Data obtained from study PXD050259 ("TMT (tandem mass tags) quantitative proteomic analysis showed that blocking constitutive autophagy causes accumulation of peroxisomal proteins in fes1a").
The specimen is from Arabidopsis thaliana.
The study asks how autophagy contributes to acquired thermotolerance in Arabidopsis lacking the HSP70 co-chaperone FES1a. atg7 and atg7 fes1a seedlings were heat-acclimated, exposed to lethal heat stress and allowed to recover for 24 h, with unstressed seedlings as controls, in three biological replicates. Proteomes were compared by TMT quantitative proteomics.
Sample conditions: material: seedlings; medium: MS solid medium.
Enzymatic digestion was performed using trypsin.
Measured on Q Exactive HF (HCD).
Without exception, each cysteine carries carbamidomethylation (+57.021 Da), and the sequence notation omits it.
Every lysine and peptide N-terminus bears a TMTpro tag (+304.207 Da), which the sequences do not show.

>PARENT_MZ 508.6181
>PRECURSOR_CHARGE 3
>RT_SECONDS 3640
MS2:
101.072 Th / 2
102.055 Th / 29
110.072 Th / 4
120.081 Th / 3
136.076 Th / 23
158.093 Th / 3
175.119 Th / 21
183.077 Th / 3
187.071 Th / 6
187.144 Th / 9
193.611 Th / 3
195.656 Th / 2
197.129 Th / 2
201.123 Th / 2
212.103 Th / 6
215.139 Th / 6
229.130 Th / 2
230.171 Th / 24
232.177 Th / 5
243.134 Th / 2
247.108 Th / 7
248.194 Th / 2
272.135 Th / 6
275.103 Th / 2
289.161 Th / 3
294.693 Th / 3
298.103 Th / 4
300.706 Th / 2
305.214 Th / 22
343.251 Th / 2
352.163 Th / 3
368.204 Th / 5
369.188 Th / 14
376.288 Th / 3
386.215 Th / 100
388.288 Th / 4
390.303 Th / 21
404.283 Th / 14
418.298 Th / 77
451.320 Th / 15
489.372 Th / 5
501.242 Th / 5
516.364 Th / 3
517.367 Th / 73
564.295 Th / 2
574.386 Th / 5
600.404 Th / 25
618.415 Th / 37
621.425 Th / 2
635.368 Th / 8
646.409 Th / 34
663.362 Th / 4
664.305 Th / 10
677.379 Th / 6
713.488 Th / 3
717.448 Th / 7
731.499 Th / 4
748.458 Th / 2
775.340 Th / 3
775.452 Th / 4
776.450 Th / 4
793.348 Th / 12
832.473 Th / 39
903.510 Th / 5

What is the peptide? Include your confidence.
IVTIEYDPNR
Chance of being right: 99%

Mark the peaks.
immonium E (102.055) | immonium Y (136.076) | y1-NH3 (158.093) | y1 (175.119) | TI-CO internal (187.144) | y3++ (193.611) | TI-H2O internal (197.129) | VT internal (201.123) | PN internal (212.103) | TI internal (215.139) | IE internal (243.134) | y2-NH3 (272.135) | y2 (289.161) | intact tag (305.214) | y3-H2O (368.204) | y3-NH3 (369.188) | y3 (386.215) | a1 (390.303) | b1 (418.298) | a2 (489.372) | y4 (501.242) | b2 (517.367) | b3-H2O (600.404) | b3 (618.415) | y5 (664.305) | b4-H2O (713.488) | b4 (731.499) | y6-H2O (775.340) | y6 (793.348)

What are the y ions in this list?
y1, y2, y3, y4, y5 and y6.

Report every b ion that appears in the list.
b1, b2, b3 and b4.